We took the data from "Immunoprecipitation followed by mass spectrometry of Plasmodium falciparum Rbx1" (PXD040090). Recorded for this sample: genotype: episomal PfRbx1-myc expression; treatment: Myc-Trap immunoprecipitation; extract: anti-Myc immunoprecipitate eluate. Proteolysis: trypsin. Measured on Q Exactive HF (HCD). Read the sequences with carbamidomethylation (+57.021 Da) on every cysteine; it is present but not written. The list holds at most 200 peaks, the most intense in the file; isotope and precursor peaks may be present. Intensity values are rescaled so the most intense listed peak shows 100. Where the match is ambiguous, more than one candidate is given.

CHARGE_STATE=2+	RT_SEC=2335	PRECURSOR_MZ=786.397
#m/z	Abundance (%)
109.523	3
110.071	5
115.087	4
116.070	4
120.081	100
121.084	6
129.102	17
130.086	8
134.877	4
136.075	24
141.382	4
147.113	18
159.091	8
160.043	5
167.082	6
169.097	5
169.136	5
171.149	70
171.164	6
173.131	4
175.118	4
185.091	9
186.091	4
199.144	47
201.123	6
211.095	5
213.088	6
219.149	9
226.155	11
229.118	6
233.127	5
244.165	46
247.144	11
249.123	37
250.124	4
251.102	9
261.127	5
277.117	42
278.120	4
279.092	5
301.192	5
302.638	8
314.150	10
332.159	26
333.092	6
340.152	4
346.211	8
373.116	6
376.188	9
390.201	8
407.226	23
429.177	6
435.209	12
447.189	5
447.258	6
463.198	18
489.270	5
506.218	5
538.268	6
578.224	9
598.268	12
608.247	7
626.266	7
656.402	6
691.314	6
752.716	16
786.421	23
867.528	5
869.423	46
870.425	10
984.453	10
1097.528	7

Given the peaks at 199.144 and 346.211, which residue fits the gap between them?
The gap amounts to 147.067; the matching residue is phenylalanine (F) at residue mass 147.068.

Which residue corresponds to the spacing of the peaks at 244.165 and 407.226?
Observed 163.061, residue mass 163.063, matched to tyrosine (Y).

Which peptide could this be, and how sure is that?
1. VVFELDPSFMYPK (0.99)

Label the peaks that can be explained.
120.081	imm F
171.149	a2
199.144	b2
869.423	y7
244.165	y2
277.117	int(FE)
249.123	int(FE-28)
332.159	int(PSF)
136.075	imm Y
407.226	y3
463.198	int(PSFM)
147.113	y1
129.102	y1-18
435.209	y7(2+)
247.144	int(VF)
226.155	y2-18
870.425	y7 M+1
314.150	int(PSF-18)
984.453	y8
219.149	int(VF-28)
376.188	int(VFE)
185.091	int(PS)
130.086	y1-17
390.201	y3-17
346.211	b3
1097.528	y9
626.266	int(PSFMY)
167.082	int(PS-18)
121.084	imm F M+1
213.088	int(DP)
538.268	y4
229.118	int(LD)
201.123	int(LD-28)
447.189	int(DPSF)
489.270	int(VFEL)
278.120	int(FE) M+1
250.124	int(FE-28) M+1

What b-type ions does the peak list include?
b2 and b3.

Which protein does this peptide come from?
YEATS domain-containing protein, putative (PF3D7_0807000, C0H4S5), residues 57 to 69.

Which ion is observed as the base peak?
m/z 120.081, ion imm F, the immonium ion of phenylalanine.

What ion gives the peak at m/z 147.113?
The peak at m/z 147.113 comes from y1, that is, the last residue (K), charge 1+.